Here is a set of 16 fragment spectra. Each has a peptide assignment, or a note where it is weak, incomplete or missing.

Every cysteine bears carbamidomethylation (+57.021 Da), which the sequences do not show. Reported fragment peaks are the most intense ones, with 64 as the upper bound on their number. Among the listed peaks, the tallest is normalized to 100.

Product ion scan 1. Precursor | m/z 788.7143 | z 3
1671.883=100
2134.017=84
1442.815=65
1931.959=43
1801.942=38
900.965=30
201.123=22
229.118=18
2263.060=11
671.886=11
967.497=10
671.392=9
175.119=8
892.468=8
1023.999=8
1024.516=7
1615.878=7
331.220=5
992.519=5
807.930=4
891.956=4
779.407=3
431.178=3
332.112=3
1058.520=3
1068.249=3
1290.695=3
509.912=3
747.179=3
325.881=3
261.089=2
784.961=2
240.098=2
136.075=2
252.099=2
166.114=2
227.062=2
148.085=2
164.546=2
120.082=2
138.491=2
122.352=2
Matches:
  VESDMEGGDTPALYQVLPERR picked at isotope +2, probability 0.90
Chemical formula: C100H160N28O36S
Explained intensity: 78%
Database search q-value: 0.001
Marked peaks:
175.119,y1
331.220,y2
166.114,y2(2+)
671.392,y11(2+)
1442.815,y12
807.930,y14(2+)
1671.883,y15
900.965,y16(2+)
1931.959,y17
1023.999,y18(2+)
2134.017,y19
2263.060,y20
229.118,b2
431.178,b4
891.956,y16-18(2+)
1058.520,y19-18(2+)
201.123,a2
261.089,internal-ME
136.075,immonium Y

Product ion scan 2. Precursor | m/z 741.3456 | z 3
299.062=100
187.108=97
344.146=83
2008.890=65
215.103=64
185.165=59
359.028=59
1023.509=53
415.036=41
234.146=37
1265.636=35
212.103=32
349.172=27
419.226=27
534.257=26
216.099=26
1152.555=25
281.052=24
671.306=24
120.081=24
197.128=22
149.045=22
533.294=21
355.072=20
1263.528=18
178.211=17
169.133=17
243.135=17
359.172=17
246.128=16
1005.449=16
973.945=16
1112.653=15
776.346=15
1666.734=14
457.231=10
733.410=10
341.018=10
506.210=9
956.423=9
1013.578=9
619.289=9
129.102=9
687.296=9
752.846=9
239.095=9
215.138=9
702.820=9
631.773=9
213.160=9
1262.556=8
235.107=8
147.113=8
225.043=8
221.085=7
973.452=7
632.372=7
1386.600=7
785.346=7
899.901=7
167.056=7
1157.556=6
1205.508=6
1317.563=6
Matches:
  DVEIVDFSCGNNHTVAIDSK picked at isotope +2, probability 0.65
  DVEIVDFSCGN[+0.9840]NHTVAIDSK picked at isotope +1, probability 0.10
  DVEIVDFSCGNN[+0.9840]HTVAIDSK picked at isotope +1, probability 0.10
Marked peaks (top candidate):
147.113,y1
234.146,y2
349.172,y3
533.294,y5
733.410,y7
215.103,b2
344.146,b3
457.231,b4
129.102,y1-18
187.108,a2
120.081,immonium F

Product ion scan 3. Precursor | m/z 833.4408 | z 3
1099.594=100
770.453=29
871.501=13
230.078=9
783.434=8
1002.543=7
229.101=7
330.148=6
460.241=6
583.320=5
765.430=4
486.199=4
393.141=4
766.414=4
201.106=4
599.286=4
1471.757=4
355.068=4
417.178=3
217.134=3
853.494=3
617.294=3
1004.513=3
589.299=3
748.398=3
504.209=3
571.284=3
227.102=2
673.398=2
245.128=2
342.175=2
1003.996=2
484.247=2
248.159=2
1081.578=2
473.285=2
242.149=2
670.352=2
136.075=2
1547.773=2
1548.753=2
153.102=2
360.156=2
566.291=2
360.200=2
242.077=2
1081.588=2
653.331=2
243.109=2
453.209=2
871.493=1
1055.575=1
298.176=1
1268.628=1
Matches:
  LQQNVSLPFN[+0.9840]GSIPMTPSLIGQR, probability 0.90
Chemical formula: C110H180N30O34S
Explained intensity: 78%
Marked peaks:
360.200,y3
473.285,y4
673.398,y6
770.453,y7
871.501,y8
1002.543,y9
1099.594,y10
1471.757,y14
242.149,b2
484.247,b4
583.320,b5
670.352,b6
783.434,b7
853.494,y8-18
1081.578,y10-18
566.291,b5-17
653.331,b6-17
765.430,b7-18
766.414,b7-17
1268.628,b12-18
201.106,internal-PM-28
217.134,internal-PF-28
229.101,internal-PM
243.109,internal-QN
245.128,internal-PF
298.176,internal-SLP
330.148,internal-PMT
342.175,internal-QNV
360.156,internal-PFN[+0.9840]
417.178,internal-PFN[+0.9840]G
504.209,internal-PFN[+0.9840]GS
617.294,internal-PFN[+0.9840]GSI

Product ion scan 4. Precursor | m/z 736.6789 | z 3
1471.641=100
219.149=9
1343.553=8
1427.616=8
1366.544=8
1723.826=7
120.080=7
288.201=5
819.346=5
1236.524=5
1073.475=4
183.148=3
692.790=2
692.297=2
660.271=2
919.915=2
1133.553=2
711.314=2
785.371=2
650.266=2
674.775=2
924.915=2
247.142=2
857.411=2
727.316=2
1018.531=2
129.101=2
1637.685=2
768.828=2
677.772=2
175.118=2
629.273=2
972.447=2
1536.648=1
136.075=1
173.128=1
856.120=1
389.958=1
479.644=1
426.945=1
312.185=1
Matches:
  FVNPITN[+0.9840]GQYTDSTEHDIR, probability 0.90
Chemical formula: C95H142N26O35
Explained intensity: 23%
Marked peaks:
175.118,y1
288.201,y2
857.411,y7
972.447,y8
1073.475,y9
1236.524,y10
711.314,y12(2+)
1536.648,y13
768.828,y13(2+)
1637.685,y14
819.346,y14(2+)
247.142,b2
219.149,a2
120.080,immonium F
136.075,immonium Y

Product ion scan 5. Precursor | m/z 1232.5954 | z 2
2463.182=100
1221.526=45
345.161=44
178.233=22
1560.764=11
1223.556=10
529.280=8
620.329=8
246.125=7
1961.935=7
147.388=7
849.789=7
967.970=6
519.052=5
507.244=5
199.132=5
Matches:
  CLALATADSPLKPEEMDLGDSTK picked at isotope +2, probability 0.60
  another sequence or form, probability 0.40
Marked peaks:
507.244,y5
620.329,y6
1221.526,y11
345.161,b3
529.280,b5
246.125,a2

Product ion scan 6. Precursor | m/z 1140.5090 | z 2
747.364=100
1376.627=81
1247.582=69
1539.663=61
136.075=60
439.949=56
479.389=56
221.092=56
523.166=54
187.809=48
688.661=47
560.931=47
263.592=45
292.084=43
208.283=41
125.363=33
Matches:
  FPSDFFYEGSLQN[+0.9840]GVSAEER, probability 0.60
  another sequence or form, probability 0.40
Marked peaks:
747.364,y7
1247.582,y12
1376.627,y13
1539.663,y14
136.075,immonium Y

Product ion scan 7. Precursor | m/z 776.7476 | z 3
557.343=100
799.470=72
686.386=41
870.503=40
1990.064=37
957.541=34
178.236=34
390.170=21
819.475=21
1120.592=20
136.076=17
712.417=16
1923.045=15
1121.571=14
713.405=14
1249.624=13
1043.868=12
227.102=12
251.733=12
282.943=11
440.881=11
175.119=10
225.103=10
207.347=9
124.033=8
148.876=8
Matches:
  KHTLPELPYEYSALEPVVSR, probability 0.90
Chemical formula: C107H166N26O32
Explained intensity: 64%
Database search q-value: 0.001
Marked peaks:
175.119,y1
557.343,y5
686.386,y6
799.470,y7
870.503,y8
957.541,y9
1120.592,y10
819.475,b7
227.102,internal-PE
390.170,internal-PYE
136.076,immonium Y

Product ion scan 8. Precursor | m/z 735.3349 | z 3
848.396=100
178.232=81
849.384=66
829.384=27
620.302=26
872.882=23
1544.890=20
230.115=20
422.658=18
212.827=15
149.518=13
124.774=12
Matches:
  SAATQSPGHGSVQM[+15.9949]PMSAEASR picked at isotope +1, probability 0.40
  SAATQSP[+15.9949]GHGSVQMPMSAEASR picked at isotope +1, probability 0.20
  another sequence or form, probability 0.40
Marked peaks (top candidate):
620.302,y6
848.396,y8
829.384,y16(2+)
872.882,y17(2+)
230.115,b3

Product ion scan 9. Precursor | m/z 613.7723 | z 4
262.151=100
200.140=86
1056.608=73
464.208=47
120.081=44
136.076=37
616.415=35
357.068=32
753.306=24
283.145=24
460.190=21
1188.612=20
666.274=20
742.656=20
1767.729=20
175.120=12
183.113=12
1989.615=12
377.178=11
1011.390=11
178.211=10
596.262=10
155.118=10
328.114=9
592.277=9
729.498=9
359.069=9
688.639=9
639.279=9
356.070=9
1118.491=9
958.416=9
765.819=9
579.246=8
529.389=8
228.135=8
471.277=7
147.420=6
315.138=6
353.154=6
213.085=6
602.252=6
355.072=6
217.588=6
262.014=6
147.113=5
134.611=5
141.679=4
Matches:
  NLYFFTHNFKEEESSDSN[+0.9840]SR, probability 0.99
Chemical formula: C107H150N28O39
Explained intensity: 50%
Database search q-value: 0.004
Marked peaks:
175.120,y1
262.151,y2
377.178,y3
464.208,y4
579.246,y5
666.274,y6
753.306,y7
1011.390,y9
1767.729,y15
228.135,b2
596.262,b14(3+)
200.140,a2
120.081,immonium F
136.076,immonium Y

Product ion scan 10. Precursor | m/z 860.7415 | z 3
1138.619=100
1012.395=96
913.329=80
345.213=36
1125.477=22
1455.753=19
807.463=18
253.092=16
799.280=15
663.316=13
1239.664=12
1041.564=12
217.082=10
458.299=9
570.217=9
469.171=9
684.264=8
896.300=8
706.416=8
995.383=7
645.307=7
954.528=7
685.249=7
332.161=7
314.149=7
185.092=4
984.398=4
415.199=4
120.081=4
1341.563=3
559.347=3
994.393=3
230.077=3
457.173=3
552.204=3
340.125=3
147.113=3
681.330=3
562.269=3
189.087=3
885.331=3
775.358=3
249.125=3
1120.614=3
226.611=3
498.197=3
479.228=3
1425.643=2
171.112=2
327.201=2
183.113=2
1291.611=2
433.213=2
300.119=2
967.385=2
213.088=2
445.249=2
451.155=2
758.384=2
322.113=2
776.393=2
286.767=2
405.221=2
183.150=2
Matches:
  DHSETN[+0.9840]NNVLSETPSFTFTLPTK, probability 0.45
  DHSETNN[+0.9840]NVLSETPSFTFTLPTK, probability 0.45
  DHSETNNN[+0.9840]VLSETPSFTFTLPTK, probability 0.05
Marked peaks (top candidate):
147.113,y1
345.213,y3
458.299,y4
559.347,y5
706.416,y6
807.463,y7
954.528,y8
1041.564,y9
1138.619,y10
1239.664,y11
1455.753,y13
253.092,b2
340.125,b3
469.171,b4
570.217,b5
685.249,b6
799.280,b7
913.329,b8
457.173,b8(2+)
1012.395,b9
1125.477,b10
1341.563,b12
327.201,y3-18
1120.614,y10-18
776.393,y14-17(2+)
322.113,b3-18
451.155,b4-18
552.204,b5-18
896.300,b8-17
994.393,b9-18
995.383,b9-17
498.197,b9-17(2+)
885.331,a8
984.398,a9
185.092,internal-PS
189.087,internal-SE-28
217.082,internal-SE
230.077,internal-N[+0.9840]N
249.125,internal-FT
314.149,internal-PSF-18
332.161,internal-PSF
681.330,internal-PSFTFT
120.081,immonium F

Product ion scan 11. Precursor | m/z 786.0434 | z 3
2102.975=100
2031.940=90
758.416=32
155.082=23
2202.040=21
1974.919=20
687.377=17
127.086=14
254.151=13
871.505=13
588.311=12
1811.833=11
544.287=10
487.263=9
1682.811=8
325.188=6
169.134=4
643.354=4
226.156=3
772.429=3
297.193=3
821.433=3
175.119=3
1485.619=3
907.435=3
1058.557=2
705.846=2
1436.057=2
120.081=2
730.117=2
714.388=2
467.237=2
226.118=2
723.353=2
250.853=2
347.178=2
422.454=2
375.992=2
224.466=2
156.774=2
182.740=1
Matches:
  GPVAGYEAEAQGFGELAVTPQSR + a sodium ion in place of a proton (+21.982 Da) (site open), probability 0.90
Marked peaks:
175.119,y1
487.263,y4
588.311,y5
687.377,y6
758.416,y7
871.505,y8
1682.811,y16
1974.919,y18
2031.940,y19
2102.975,y20
2202.040,y21
155.082,b2
254.151,b3
325.188,b4
1485.619,b15
127.086,a2
226.156,a3
297.193,a4
226.118,internal-PQ
120.081,immonium F

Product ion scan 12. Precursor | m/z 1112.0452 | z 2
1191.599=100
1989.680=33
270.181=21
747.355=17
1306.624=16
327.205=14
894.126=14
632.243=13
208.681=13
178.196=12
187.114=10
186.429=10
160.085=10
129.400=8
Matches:
  VGIIGGSGFEDPSLFEN[+0.9840]QVEK, probability 0.50
  VGIIGGSGFEDPSLFENQ[+0.9840]VEK, probability 0.05
  another sequence or form, probability 0.45
Marked peaks (top candidate):
747.355,y6
1191.599,y10
1306.624,y11
270.181,b3

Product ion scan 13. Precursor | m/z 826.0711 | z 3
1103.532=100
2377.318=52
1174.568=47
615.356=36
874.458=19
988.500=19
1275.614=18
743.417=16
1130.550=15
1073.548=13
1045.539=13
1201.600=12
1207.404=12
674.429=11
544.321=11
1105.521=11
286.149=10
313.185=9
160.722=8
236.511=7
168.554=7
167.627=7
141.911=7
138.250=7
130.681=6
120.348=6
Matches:
  LREFIDNGGAGATAN[+0.9840]NMQALQQR, probability 0.85
  another sequence or form, probability 0.15
Chemical formula: C102H166N34O36S
Explained intensity: 67%
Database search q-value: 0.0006
Marked peaks:
544.321,y4
615.356,y5
743.417,y6
874.458,y7
988.500,y8
1103.532,y9
1174.568,y10
1275.614,y11
1073.548,b10
1201.600,b12
286.149,y2-17
1045.539,a10
313.185,internal-QAL

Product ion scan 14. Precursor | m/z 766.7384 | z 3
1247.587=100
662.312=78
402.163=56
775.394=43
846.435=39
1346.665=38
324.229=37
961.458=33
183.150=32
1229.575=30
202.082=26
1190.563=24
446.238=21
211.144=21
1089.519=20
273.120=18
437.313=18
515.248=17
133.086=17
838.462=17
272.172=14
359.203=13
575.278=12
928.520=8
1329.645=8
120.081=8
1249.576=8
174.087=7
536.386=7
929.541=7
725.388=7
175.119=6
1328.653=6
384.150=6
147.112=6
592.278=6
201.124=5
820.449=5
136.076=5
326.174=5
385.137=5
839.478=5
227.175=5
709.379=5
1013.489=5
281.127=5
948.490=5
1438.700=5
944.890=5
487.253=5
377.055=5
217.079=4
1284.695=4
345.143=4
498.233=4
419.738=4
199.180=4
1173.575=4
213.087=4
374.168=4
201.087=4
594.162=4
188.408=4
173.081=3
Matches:
  NSAEIPIILVGTQDAISESSPR picked at isotope +1, probability 0.99
Chemical formula: C98H165N27O36
Explained intensity: 84%
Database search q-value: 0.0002
Marked peaks:
175.119,y1
272.172,y2
359.203,y3
446.238,y4
575.278,y5
662.312,y6
775.394,y7
846.435,y8
961.458,y9
1089.519,y10
1190.563,y11
1247.587,y12
1346.665,y13
202.082,b2
273.120,b3
402.163,b4
515.248,b5
725.388,b7
838.462,b8
1229.575,y12-18
1328.653,y13-18
1329.645,y13-17
384.150,b4-18
385.137,b4-17
820.449,b8-18
174.087,a2
374.168,a4
487.253,a5
183.150,internal-IP-28
199.180,internal-II-28
201.087,internal-AE
201.124,internal-IS
211.144,internal-IP
227.175,internal-II
324.229,internal-IPI
345.143,internal-TQD
437.313,internal-IPII

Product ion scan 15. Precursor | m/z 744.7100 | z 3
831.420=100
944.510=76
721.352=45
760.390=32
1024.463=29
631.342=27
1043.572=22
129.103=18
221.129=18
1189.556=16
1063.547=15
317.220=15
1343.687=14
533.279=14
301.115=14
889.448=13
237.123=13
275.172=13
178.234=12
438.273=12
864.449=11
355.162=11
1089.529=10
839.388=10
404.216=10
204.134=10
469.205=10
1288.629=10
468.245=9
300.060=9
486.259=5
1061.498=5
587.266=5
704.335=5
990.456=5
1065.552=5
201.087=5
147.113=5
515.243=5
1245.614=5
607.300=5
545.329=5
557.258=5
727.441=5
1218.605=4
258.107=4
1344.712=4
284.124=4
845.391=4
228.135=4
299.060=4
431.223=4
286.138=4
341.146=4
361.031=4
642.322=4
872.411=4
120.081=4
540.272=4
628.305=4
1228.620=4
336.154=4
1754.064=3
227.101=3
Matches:
  TFKTENPAN[+0.9840]GQVIAEVQEAGK, probability 0.95
Chemical formula: C96H154N26O35
Explained intensity: 65%
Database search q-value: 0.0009
Marked peaks:
147.113,y1
204.134,y2
275.172,y3
404.216,y4
631.342,y6
760.390,y7
831.420,y8
944.510,y9
1043.572,y10
1343.687,y13
607.300,b5
721.352,b6
889.448,b8
1061.498,b10
1189.556,b11
1288.629,b12
129.103,y1-18
515.243,y5-17
704.335,b6-17
872.411,b8-17
221.129,a2
201.087,internal-AE
228.135,internal-QV
258.107,internal-QE
284.124,internal-PAN[+0.9840]
301.115,internal-N[+0.9840]GQ
341.146,internal-ENP
469.205,internal-PAN[+0.9840]GQ
120.081,immonium F

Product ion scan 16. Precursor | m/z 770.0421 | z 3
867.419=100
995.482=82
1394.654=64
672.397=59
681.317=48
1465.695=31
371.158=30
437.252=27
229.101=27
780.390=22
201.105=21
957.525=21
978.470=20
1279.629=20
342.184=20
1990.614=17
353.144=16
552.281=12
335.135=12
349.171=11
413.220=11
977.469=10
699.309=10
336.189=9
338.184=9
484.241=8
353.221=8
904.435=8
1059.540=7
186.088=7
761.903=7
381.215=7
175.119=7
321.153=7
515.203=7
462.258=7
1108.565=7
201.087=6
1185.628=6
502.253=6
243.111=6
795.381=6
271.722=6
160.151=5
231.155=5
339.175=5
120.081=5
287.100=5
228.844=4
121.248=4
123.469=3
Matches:
  EATSIPMLAN[+0.9840]GNIQSVEDVYR, probability 0.90
Chemical formula: C98H158N26O36S
Explained intensity: 69%
Marked peaks:
175.119,y1
338.184,y2
437.252,y3
552.281,y4
681.317,y5
780.390,y6
867.419,y7
995.482,y8
1108.565,y9
1279.629,y11
1394.654,y12
1465.695,y13
201.087,b2
502.253,b5
321.153,y2-17
977.469,y8-18
978.470,y8-17
371.158,b4-18
484.241,b5-18
201.105,internal-PM-28
229.101,internal-PM
287.100,internal-N[+0.9840]GN
342.184,internal-IPM
413.220,internal-PMLA

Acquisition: Species in the dataset: Spodoptera frugiperda and Trichoplusia ni. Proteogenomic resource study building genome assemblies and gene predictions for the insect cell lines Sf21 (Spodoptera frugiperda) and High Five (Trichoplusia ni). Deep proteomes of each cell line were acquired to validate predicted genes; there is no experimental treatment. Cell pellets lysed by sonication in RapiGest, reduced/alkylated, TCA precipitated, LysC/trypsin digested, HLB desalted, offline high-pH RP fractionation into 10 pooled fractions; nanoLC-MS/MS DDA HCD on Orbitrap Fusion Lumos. Digested with trypsin. The peak lists were processed by MaxQuant, which moves fragments of known charge to their 1+ m/z.